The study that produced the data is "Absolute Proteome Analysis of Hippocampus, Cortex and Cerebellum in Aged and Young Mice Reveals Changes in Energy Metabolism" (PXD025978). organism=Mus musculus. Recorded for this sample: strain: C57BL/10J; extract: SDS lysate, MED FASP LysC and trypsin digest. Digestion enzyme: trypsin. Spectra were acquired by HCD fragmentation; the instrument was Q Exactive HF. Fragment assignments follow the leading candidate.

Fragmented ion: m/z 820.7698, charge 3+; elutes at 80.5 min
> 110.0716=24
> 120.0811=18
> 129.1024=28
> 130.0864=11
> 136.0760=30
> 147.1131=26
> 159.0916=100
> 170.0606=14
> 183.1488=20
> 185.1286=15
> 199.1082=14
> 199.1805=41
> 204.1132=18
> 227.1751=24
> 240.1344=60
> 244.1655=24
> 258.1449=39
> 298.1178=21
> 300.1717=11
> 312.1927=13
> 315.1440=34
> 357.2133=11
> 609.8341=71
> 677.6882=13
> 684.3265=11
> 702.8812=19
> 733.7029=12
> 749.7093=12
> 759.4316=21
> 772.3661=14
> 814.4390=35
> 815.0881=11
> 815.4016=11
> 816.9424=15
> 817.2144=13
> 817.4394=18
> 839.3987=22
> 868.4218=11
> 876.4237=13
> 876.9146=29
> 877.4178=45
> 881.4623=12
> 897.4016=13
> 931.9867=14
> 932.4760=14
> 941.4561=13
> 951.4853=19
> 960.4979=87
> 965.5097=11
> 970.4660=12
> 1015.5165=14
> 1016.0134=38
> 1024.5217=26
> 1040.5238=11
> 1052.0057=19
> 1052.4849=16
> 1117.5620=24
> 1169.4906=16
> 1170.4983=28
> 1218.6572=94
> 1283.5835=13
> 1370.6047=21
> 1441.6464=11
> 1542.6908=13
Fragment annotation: 147.1131: y1 +K; 244.1655: y2 +P; 965.5097: y8; 1218.6572: y11 +PGV; 609.8341: y11 2+; 702.8812: y13 2+ +SV; 759.4316: y14 2+ +L; 816.9424: y15 2+ +D; 881.4623: y16 2+ +E; 931.9867: y17 2+ +T; 960.4979: y18 2+ +G; 1024.5217: y19 2+ +Q; 1117.5620: y20 2+ +W; 227.1751: b2 +IL; 129.1024: y1-H2O; 130.0864: y1-NH3; 951.4853: y18-H2O 2+; 1015.5165: y19-H2O 2+; 1016.0134: y19-NH3 2+; 199.1805: a2; 815.0881: precursor-NH3 3+; 300.1717: int. LW; 315.1440: int. WQ; 110.0716: imm H; 159.0916: imm W; 817.4394: y15 2+ 13C
Candidate peptides:
1) ILWQGTEDLSVPGVEHEARVPK (firm, 99%)
Molecular formula: C110H174N30O34
Calculated monoisotopic mass: 2459.2809 Da
Cleavages seen: 12 of 21
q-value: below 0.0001
From protein: Retinal rod rhodopsin-sensitive cGMP 3',5'-cyclic phosphodiesterase subunit delta (Pde6d, O55057)
Location: 30-51
Taxon: Mus musculus
Residues whose order the peaks leave open: S10-V11, P12-V14, E15-V20